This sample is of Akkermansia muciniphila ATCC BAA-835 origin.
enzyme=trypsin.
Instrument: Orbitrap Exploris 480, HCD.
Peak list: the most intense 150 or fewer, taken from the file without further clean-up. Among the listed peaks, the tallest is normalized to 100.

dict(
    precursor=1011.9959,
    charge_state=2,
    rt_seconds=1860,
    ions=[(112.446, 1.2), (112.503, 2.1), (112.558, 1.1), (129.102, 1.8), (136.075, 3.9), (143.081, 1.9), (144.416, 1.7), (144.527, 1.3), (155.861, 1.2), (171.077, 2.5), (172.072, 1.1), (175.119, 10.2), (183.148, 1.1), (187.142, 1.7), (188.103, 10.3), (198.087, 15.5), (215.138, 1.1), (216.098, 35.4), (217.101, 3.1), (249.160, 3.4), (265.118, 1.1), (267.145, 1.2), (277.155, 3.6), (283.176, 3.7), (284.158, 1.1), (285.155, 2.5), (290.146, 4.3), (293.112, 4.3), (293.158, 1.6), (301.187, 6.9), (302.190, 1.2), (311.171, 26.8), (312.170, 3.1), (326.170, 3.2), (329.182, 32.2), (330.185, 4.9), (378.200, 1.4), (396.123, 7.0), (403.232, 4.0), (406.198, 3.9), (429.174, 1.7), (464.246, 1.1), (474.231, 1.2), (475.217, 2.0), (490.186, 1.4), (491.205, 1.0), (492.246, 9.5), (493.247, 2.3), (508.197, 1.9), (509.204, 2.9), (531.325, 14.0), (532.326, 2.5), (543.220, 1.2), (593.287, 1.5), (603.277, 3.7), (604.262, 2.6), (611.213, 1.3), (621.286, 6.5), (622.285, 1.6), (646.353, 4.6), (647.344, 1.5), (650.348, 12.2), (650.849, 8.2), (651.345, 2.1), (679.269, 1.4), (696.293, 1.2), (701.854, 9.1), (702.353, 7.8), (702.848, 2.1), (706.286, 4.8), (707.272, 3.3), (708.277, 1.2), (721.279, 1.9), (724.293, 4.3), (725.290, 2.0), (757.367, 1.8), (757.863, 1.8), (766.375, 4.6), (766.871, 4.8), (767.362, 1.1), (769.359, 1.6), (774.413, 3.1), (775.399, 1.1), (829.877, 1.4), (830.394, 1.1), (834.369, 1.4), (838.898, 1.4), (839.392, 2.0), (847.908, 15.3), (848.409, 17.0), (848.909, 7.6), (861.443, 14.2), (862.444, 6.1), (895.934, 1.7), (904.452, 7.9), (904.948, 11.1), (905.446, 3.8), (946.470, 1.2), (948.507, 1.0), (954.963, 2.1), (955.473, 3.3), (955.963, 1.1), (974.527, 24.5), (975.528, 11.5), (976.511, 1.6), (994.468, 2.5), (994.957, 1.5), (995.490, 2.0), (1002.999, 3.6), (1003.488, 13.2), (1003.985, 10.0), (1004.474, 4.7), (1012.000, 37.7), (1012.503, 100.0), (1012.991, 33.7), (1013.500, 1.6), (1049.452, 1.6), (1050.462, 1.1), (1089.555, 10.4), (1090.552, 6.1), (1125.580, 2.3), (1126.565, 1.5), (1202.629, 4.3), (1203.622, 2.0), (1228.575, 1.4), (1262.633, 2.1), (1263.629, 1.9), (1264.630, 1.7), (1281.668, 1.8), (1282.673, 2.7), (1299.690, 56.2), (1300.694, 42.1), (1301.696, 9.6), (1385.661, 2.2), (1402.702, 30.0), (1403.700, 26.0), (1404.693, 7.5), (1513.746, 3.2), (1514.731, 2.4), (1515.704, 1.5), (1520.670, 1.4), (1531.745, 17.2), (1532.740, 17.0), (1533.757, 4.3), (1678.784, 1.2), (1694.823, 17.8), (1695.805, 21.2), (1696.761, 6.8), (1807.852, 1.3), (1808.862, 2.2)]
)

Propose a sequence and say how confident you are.
* NTIYECPLDLSQDKIDR	99%

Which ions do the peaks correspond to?
136.075 imm. Y, 175.119 y1, 187.142 internal TI-CO, 188.103 a2, 198.087 b2-H2O, 215.138 internal TI, 216.098 b2, 217.101 b2 iso1, 249.160 internal IY-CO, 265.118 internal YE-CO, 277.155 internal IY, 290.146 y2, 293.112 internal YE, 301.187 a3, 302.190 a3 iso1, 311.171 b3-H2O, 326.170 internal PLD, 329.182 b3, 330.185 b3 iso1, 378.200 internal TIY, 396.123 internal YEC, 403.232 y3, 406.198 internal IYE, 474.231 b4-H2O, 475.217 b4-NH3, 492.246 b4, 493.247 b4 iso1, 509.204 internal IYEC, 531.325 y4, 532.326 y4 iso1, 603.277 b5-H2O, 604.262 b5-NH3, 621.286 b5, 622.285 b5 iso1, 646.353 y5, 650.348 y11^2+, 650.849 y11^2+ iso1, 701.854 y12^2+, 702.353 y12^2+ iso1, 702.848 y12^2+ iso2, 706.286 b6-H2O, 707.272 b6-NH3, 708.277 b6-NH3 iso1, 724.293 b6, 725.290 b6 iso1, 757.367 y13-H2O^2+, 757.863 y13-H2O^2+ iso1, 766.375 y13^2+, 766.871 y13^2+ iso1, 774.413 y6, 838.898 y14-H2O^2+, 839.392 y14-NH3^2+, 847.908 y14^2+, 848.409 y14^2+ iso1, 848.909 y14^2+ iso2, 861.443 y7, 862.444 y7 iso1, 895.934 y15-NH3^2+, 904.452 y15^2+, 904.948 y15^2+ iso1, 905.446 y15^2+ iso2, 974.527 y8, 975.528 y8 iso1, 1003.488 prec-NH3^2+, 1003.985 prec-NH3^2+ iso1, 1012.000 prec^2+, 1049.452 b9, 1050.462 b9 iso1, 1089.555 y9, 1090.552 y9 iso1, 1202.629 y10, 1203.622 y10 iso1, 1282.673 y11-NH3, 1299.690 y11, 1300.694 y11 iso1, 1301.696 y11 iso2, 1385.661 y12-NH3, 1402.702 y12, 1403.700 y12 iso1, 1404.693 y12 iso2, 1531.745 y13, 1532.740 y13 iso1

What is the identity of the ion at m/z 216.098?
At m/z 216.098 the ion is b2, which denotes the first 2 residues (NT), charge 1+.

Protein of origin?
CTP synthase (pyrG, B2ULX0), residues 243 to 259.

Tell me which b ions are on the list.
b2, b3, b4, b5, b6 and b9.

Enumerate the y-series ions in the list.
y1, y2, y3, y4, y5, y6, y7, y8, y9, y10, y11, y12, y13, y14 and y15.